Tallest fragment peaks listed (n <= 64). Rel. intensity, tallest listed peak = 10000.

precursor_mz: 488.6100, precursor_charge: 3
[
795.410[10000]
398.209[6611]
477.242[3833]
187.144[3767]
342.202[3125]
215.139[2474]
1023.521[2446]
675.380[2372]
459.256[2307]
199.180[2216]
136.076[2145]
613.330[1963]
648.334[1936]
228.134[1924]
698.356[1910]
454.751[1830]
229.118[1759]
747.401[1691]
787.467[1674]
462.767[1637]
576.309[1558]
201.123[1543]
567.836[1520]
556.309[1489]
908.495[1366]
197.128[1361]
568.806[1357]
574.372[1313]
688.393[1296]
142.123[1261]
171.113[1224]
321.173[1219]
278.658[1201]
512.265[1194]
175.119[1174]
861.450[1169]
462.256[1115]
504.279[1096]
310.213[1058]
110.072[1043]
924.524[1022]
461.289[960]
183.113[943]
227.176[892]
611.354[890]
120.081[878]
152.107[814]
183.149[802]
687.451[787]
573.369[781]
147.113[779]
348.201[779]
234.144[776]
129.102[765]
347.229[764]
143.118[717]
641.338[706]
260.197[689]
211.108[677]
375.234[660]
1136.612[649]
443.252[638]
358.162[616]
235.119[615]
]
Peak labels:
y1: 175.119
y3: 375.234
y4: 504.279
y5: 641.338
y5^2: 321.173
y6: 698.356
y7: 795.410
y7^2: 398.209
y8: 908.495
y8^2: 454.751
y9: 1023.521
y9^2: 512.265
y10: 1136.612
y10^2: 568.806
b2: 215.139
b2-H2O: 197.128
b3-H2O: 310.213
a2: 187.144
internal SL-H2O: 183.113
internal LI-CO: 199.180
internal SL: 201.123
internal LI: 227.176
internal ID: 229.118
internal LID: 342.202
internal TLID: 443.252
imm(H): 110.072
Rank 1: LTLIDLPGHESLR (99%)
Error: -4.2 ppm
Explained intensity: 52%
Bonds covered: 10 of 12
Taxon: Homo sapiens
Order not shown by the fragments: L1-T2, S11-L12

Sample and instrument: Species sampled: Homo sapiens. Peptide fragmentation: HCD.